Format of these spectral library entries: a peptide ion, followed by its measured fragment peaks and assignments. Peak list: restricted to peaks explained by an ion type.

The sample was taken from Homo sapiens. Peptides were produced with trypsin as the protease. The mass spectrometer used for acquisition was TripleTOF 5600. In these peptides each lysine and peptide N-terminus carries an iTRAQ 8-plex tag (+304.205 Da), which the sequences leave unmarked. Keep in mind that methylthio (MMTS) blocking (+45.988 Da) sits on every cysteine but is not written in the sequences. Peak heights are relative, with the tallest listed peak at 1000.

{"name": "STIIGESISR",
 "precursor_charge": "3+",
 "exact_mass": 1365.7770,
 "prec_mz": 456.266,
 "mz": [158.092, 175.120, 262.152, 305.214, 392.249, 462.272, 475.283, 493.288, 578.382, 588.367, 591.318, 631.313, 648.332, 761.409],
 "relInt": [502, 516, 180, 428, 466, 515, 558, 738, 217, 252, 181, 292, 1000, 317],
 "assignment": ["y1-NH3", "y1", "y2", "intact tag", "b1", "y4", "b2-H2O", "b2", "a3", "b3-H2O", "y5", "y6-NH3", "y6", "y7"]}
Reliability: 0.99

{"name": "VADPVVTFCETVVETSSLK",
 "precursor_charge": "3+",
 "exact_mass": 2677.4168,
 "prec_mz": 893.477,
 "mz": [305.211, 404.276, 451.314, 484.790, 564.392, 590.347, 651.439, 738.461, 839.503, 885.518, 968.560],
 "relInt": [141, 400, 802, 436, 300, 1000, 339, 258, 196, 290, 516],
 "assignment": ["intact tag", "b1", "y1", "y6²⁺", "y2", "b3", "y3", "y4", "y5", "b6", "y6"]}
Reliability: 0.99

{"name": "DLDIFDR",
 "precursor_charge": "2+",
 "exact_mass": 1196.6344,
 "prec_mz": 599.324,
 "mz": [112.086, 157.109, 158.093, 175.120, 273.121, 420.238, 437.214, 533.325, 550.299, 648.350, 665.336, 761.430, 778.412, 1197.635],
 "relInt": [26, 19, 32, 322, 34, 166, 34, 26, 224, 191, 19, 53, 134, 1000],
 "assignment": ["imm. R-NH3", "y1-H2O", "y1-NH3", "y1", "y2-NH3", "b1", "y3", "b2", "y4", "b3", "y5", "b4", "y6", "parent"]}
Reliability: 0.99